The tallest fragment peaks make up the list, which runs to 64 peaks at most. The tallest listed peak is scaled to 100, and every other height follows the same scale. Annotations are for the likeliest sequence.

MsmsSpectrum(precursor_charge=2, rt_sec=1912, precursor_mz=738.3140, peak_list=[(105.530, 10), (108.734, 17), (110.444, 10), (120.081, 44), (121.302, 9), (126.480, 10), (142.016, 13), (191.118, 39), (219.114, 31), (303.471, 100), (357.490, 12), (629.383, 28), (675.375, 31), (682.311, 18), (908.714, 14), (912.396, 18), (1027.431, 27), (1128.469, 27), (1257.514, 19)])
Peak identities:
ion	m/z
y5	682.311
y7	912.396
y8	1027.431
y9	1128.469
y10	1257.514
b2	219.114
a2	191.118
imm. F	120.081
Top hit: FAETDTEENYEK
Posterior probability: 0.90
Mods: none | Formula: C63H90N14O27 | Backbone bonds with an ion: 5 of 11 | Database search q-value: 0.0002 | From protein: Dynein axonemal assembly factor 5 (Dnaaf5, Q8INF7) | Taxon: Drosophila melanogaster | Precursor neutral mass: 1474.613 Da | Stretches of unproven order: F1-A2, T6-E7, E8-K12

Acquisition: Biological source: Drosophila melanogaster. Conditions of this sample: material: cultured cells; medium: Schneider's Drosophila medium; time: 48 h. Proteins were proteolysed with trypsin. Data were collected with HCD fragmentation on Q Exactive HF.